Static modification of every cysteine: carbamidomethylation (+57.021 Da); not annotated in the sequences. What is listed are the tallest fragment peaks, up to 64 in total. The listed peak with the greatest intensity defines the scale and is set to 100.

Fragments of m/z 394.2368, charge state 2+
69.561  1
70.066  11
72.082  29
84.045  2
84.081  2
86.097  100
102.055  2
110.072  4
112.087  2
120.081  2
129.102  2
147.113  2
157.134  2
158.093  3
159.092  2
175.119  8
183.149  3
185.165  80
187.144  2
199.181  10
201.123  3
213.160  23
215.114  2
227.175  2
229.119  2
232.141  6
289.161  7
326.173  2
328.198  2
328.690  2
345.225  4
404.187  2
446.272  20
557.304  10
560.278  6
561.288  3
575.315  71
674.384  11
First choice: LVETLGR, probability 0.99
PTMs: none; Formula: C34H62N10O11; Theoretical neutral mass: 786.4600 Da; Mass error: -1.1 ppm; Matched intensity: 85%; Backbone bonds with an ion: 6 of 6; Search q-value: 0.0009; Residues the ladder does not order: none
Assigned peaks:
imm V: 72.082
imm E-H2O: 84.045
imm L/I: 86.097
imm E: 102.055
imm R-NH3: 112.087
y_1-NH3: 158.093
y_1: 175.119
a_2: 185.165
int VE-CO: 201.123
b_2: 213.160
y_2-NH3: 215.114
int VE: 229.119
y_2: 232.141
y_3-NH3: 328.198
y_6-H2O 2+: 328.690
y_3: 345.225
y_4: 446.272
y_5-H2O: 557.304
y_5: 575.315
y_6: 674.384

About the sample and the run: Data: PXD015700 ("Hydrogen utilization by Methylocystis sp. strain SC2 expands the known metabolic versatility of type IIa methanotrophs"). Species: Methylocystis hydrogenophila. Experimental condition: strain: SC2; material: cells. Digestion: trypsin. Instrument used: Q Exactive.